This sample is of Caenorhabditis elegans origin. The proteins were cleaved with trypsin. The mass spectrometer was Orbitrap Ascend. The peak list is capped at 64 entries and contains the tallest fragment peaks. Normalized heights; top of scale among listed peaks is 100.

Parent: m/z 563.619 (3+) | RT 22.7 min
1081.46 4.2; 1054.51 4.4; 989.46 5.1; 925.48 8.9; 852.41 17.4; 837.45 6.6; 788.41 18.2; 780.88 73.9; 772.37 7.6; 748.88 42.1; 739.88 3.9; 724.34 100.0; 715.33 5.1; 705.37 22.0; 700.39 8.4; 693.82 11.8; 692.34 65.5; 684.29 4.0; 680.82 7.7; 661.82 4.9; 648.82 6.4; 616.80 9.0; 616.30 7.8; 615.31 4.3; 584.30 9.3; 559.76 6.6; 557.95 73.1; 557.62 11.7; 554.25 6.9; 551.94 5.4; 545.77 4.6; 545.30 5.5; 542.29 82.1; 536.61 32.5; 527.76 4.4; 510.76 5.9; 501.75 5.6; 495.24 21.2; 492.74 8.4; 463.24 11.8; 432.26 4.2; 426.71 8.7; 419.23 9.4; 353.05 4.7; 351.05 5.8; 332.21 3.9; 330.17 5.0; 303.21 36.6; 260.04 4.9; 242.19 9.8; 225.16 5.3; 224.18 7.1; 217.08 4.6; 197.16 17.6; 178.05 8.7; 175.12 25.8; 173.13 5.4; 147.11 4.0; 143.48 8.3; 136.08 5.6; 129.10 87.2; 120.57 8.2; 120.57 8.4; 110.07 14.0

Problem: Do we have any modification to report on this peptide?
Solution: Yes. Modification(s): oxidation on M8 and carbamidomethylation on C9.

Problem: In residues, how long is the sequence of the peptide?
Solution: Peptide length = 13 residues.

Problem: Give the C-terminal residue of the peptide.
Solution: Arginine, R.

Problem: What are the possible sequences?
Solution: {"KLSELEHM[Oxidation]C[Carbamidomethyl]LEKR": "very high, 99%"}

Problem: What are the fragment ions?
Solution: 110.07 (H immonium); 175.12 (y(1)); 217.08 (int(SE)); 224.18 (b(2)-H2O); 225.16 (b(2)-NH3); 242.19 (b(2)); 303.21 (y(2)); 330.17 (int(LSE)); 419.23 (b(7)++); 426.71 (y(6)++); 432.26 (y(3)); 463.24 (y(7)-CH4SO++); 492.74 (b(8)++); 495.24 (y(7)++); 527.76 (y(8)-CH4SO++); 542.29 (prec-CH4SO+++); 557.62 (prec-H2O+++); 557.95 (prec-NH3+++); 559.76 (y(8)++); 584.30 (y(9)-CH4SO++); 616.30 (y(9)++); 616.80 (y(9)++ isotope); 648.82 (y(10)-CH4SO++); 680.82 (y(10)++); 692.34 (y(11)-CH4SO++); 693.82 (b(11)++); 700.39 (b(6)); 705.37 (y(5)); 715.33 (y(11)-H2O++); 724.34 (y(11)++); 748.88 (y(12)-CH4SO++); 772.37 (y(12)-NH3++); 780.88 (y(12)++); 788.41 (y(6)-CH4SO); 837.45 (b(7)); 852.41 (y(6)); 989.46 (y(7)); 1054.51 (y(8)-CH4SO)

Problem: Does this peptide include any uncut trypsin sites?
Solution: 2, C-terminal to K1 and K12.

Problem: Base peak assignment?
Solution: What appears at m/z 724.34 is y(11)++, namely the last 11 residues (SELEHMCLEKR), charge 2+.

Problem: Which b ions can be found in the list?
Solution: b2, b6, b7, b8 and b11.

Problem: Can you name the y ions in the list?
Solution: y1, y2, y3, y5, y6, y7, y8, y9, y10, y11 and y12.